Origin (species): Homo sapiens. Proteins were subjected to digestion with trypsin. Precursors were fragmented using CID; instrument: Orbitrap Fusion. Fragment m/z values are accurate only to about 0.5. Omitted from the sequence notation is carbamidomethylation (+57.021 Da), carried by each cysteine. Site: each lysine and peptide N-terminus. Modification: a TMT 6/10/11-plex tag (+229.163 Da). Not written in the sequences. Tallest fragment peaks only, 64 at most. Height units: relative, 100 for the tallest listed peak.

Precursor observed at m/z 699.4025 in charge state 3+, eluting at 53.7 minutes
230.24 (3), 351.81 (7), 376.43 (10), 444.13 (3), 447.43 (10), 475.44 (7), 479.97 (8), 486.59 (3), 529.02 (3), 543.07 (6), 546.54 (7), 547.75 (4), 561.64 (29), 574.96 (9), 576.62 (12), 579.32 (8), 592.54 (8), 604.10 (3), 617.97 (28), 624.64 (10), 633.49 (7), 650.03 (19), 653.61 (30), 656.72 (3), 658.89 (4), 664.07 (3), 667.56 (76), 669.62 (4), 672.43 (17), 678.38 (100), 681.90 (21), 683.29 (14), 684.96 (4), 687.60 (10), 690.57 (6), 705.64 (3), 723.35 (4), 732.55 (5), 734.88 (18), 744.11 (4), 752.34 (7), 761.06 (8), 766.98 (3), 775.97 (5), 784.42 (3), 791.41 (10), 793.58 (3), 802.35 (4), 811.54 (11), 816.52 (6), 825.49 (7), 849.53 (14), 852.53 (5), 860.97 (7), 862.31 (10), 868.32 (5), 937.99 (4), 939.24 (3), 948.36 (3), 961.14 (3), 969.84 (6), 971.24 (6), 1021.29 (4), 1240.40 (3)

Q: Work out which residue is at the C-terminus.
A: K, that is, lysine.

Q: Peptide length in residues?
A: 13 amino acid residues.

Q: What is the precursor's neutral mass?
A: Using (m/z − 1.00728) × 3, the mass is 2095.186 Da.

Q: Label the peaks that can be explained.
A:
376.43,y1
447.43,y2
546.54,y3
633.49,y4
574.96,b6++
681.90,b8++
732.55,b9++
775.97,b10++
825.49,b11++
860.97,b12++
624.64,y10++ or b7++
849.53,y6 or b3

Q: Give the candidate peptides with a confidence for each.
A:
1. KDM[Oxidation]EGLVDTSVAK (0.99)

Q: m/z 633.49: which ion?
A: The peak at m/z 633.49 belongs to y4, i.e. the last 4 residues (SVAK), charge 1+.

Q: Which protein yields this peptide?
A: Tuberin (TSC2, P49815), residues 1689 to 1701.

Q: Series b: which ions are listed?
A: b6, b8, b9, b10, b11 and b12.

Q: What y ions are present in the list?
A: y1, y2, y3 and y4.